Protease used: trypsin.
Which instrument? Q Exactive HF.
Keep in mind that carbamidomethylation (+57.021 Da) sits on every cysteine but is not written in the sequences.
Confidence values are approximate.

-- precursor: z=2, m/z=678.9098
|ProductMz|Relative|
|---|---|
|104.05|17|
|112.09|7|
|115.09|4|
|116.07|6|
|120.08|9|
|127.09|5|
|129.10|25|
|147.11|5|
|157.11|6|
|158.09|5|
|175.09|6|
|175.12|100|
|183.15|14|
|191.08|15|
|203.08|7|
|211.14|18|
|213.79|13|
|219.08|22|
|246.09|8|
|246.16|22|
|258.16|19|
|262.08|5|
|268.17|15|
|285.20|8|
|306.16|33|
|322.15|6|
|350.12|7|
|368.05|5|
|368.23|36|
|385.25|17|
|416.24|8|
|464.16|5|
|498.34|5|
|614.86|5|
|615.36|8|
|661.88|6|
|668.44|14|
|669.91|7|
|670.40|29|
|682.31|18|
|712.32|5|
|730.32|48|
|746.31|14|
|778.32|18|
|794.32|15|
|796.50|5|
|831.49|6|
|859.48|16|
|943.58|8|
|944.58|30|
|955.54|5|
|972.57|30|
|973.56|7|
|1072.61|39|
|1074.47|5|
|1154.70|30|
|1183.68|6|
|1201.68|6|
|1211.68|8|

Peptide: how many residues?
Its length is 11 residues.

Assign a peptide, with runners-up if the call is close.
KREFQAVLPIR (confidence 99%)

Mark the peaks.
112.09 [imm(R-NH3)] | 120.08 [imm(F)] | 157.11 [y1-H2O+] | 158.09 [y1-NH3+] | 175.12 [y1+] | 183.15 [internal LP-CO] | 211.14 [internal LP] | 268.17 [b2-NH3+] | 285.20 [b2+] | 368.23 [y3-NH3+] | 385.25 [y3+] | 498.34 [y4+] | 614.86 [y10++] | 615.36 [y10++ isotope] | 668.44 [y6+] | 669.91 [prec-H2O++] | 670.40 [prec-NH3++] | 796.50 [y7+] | 859.48 [b7+] | 943.58 [y8+] | 955.54 [b8-NH3+] | 972.57 [b8+] | 1072.61 [y9+] | 1211.68 [y10-NH3+]

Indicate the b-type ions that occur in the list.
b2, b7 and b8.